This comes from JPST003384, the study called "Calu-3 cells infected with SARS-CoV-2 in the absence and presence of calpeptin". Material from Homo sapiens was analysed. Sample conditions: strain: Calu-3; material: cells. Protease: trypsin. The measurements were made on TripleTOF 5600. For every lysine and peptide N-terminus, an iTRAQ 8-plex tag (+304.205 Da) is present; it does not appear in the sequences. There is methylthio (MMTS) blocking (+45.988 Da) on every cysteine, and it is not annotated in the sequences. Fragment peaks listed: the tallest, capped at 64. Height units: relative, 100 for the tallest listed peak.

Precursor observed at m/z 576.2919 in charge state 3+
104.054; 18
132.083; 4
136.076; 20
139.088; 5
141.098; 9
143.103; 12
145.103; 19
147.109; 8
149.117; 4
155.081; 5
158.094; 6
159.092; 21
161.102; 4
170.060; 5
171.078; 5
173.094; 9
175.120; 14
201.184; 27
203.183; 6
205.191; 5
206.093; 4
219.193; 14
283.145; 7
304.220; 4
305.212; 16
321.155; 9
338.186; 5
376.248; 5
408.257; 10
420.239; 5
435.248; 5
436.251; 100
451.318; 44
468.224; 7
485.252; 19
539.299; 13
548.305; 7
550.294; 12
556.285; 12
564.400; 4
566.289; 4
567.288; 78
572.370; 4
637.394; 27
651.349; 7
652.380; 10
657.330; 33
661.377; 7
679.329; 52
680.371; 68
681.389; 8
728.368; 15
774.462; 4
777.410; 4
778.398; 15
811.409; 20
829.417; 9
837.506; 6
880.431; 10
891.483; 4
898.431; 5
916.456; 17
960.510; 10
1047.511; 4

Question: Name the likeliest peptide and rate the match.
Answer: MMLMSTATAFYR [0.99]

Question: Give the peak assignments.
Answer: immonium M at 104.05; immonium Y at 136.08; y1-NH3 at 158.09; y1 at 175.12; intact tag at 305.21; y2-NH3 at 321.16; y2 at 338.19; a1 at 408.26; b1 at 436.25; y3-NH3 at 468.22; y3 at 485.25; a2 at 539.30; y4 at 556.29; b2 at 567.29; a3 at 652.38; y5 at 657.33; b3 at 680.37; y6 at 728.37; b4 at 811.41; y7 at 829.42; b5-H2O at 880.43; y8-H2O at 898.43; y8 at 916.46; y9 at 1047.51

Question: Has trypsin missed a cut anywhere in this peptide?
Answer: Missed sites: 0.

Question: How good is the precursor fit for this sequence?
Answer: The error is -1.2 ppm, given a calculated m/z of 576.2926.